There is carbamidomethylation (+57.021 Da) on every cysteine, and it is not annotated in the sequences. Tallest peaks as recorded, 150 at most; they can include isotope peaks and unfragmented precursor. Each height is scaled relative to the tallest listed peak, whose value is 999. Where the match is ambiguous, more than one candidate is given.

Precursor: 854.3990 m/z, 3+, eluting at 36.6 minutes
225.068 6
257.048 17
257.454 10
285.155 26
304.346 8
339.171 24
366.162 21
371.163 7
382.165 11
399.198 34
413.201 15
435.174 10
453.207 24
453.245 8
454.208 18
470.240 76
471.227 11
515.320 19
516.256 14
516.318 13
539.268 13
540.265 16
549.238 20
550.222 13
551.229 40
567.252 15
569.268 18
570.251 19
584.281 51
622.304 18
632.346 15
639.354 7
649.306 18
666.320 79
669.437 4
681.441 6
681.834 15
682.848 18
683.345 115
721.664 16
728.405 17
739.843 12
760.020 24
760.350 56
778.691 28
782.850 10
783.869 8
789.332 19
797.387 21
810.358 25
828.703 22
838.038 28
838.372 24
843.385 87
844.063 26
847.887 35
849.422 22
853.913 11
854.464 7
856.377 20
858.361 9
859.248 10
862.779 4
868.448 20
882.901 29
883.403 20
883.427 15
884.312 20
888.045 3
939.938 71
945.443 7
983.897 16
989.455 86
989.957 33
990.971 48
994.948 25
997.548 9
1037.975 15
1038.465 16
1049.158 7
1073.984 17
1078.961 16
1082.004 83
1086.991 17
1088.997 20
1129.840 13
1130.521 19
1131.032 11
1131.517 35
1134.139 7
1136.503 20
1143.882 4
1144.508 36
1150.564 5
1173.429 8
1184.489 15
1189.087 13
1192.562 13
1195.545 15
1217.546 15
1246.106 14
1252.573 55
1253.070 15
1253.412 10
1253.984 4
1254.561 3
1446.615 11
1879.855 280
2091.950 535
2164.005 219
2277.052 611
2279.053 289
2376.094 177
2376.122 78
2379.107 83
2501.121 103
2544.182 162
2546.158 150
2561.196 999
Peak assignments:
515.320 → y5
997.548 → y9
681.834 → y12 2+
782.850 → y14 2+
882.901 → y16 2+
939.938 → y17 2+
989.455 → y18 2+
2091.950 → y19
1082.004 → y20 2+
2277.052 → y21
2376.094 → y22
285.155 → b3
399.198 → b4
470.240 → b5
584.281 → b6
683.345 → b7
797.387 → b8
1037.975 → y19-NH3 2+
1130.521 → y21-NH3 2+
382.165 → b4-NH3
453.207 → b5-NH3
567.252 → b6-NH3
666.320 → b7-NH3
2561.196 → precursor
413.201 → PDLS internal
549.238 → YDRN internal
883.403 → y16 2+ M+1
989.957 → y18 2+ M+1
1131.032 → y21-NH3 2+ M+1
Sequences that fit:
1. ANVNANVNAESDSYDRNPDLSAPK - very likely, 90%
Mods: none
Molecular formula: C105H165N33O42
Monoisotopic mass: 2560.1790 Da
Intensity explained: 54%
Neutral mass: 2560.175 Da
Order taken from the database: A1-N2, A9-E10, S11-D12, S13-D15, R16-D19, L20-K24

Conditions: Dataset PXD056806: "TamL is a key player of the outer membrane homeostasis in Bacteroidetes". This sample is of Flavobacterium johnsoniae origin. Digestion enzyme: trypsin. Mass spectrometer used: timsTOF Pro.